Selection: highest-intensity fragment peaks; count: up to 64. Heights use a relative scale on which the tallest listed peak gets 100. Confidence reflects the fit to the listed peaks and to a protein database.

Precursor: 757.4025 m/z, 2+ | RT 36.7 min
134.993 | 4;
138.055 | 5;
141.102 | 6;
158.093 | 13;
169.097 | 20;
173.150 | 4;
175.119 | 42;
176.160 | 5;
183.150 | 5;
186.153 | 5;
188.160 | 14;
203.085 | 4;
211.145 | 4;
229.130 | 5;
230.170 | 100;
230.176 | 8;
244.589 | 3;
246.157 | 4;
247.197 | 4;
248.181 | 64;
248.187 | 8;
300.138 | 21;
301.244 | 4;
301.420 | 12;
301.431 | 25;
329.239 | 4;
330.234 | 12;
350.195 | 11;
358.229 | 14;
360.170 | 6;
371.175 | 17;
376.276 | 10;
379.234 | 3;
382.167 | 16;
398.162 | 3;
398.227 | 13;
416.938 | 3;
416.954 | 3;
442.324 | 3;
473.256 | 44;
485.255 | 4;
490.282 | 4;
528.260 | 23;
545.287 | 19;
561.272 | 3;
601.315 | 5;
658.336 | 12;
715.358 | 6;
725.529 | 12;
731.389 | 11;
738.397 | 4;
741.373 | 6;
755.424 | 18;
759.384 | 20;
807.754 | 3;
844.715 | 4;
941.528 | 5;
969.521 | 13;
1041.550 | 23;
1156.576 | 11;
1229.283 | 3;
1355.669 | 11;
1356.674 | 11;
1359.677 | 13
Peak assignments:
ion	m/z
y1	175.119
y2	246.157
y5	545.287
y7	755.424
y10	1041.550
y11	1156.576
b1	358.229
b2	473.256
b3	601.315
b4	658.336
b5	759.384
b7	969.521
y1-NH3	158.093
y2-NH3	229.130
y3-NH3	360.170
y5-NH3	528.260
y7-NH3	738.397
b5-H2O	741.373
a1	330.234
a5	731.389
a7	941.528
int PAM	300.138
int PAMA	371.175
int PLPA	379.234
whole tag	230.170
Peptide matches:
#1 (tmt)-QDQGTPLPAMAR (confidence 0.99)
Mods: a TMT 6/10/11-plex tag on the N-terminus | Elemental formula: C61[13C]4H109N18[15N]O20S | Calculated mass: 1512.7922 Da | Precursor mass error: -1.1 ppm | Intensity explained: 57% | Bond coverage: 8 of 11 | From protein: Tyrosine-protein phosphatase non-receptor type 14 (Ptpn14, Q62130) | Protein's organism: Mus musculus | Order not shown by the fragments: P6-L7, P8-M10

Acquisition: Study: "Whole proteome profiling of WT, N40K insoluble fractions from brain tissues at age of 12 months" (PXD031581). Species: Mus musculus. The digestion used trypsin. Measured on Q Exactive HF (HCD).